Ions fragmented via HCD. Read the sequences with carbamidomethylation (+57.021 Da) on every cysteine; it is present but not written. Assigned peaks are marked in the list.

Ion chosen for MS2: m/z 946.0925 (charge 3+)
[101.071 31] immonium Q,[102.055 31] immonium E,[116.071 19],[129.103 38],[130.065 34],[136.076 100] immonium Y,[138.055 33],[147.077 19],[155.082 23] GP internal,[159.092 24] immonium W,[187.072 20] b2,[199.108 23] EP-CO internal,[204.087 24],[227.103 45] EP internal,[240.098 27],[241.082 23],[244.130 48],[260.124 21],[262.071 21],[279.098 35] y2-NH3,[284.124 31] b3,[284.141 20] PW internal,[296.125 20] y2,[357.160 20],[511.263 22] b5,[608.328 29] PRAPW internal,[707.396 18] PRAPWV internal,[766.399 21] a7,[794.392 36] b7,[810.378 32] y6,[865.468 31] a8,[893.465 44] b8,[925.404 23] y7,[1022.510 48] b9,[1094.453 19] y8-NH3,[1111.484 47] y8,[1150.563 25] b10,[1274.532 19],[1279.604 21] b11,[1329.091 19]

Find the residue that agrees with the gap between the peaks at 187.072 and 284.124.
Observed difference: 97.052. Matching residue: proline (P). Residue mass: 97.053.

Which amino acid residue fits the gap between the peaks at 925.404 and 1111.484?
The gap amounts to 186.080; the matching residue is tryptophan (W) at residue mass 186.079.

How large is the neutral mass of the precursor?
2835.256 Da, where the mass equals 3 times (m/z − 1.00728).

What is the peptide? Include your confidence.
GEPRAPWVEQEGPEYWDRETQNY [99%]

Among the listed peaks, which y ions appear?
y2, y6, y7 and y8.

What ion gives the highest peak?
m/z 136.076 is immonium Y: the immonium ion of tyrosine.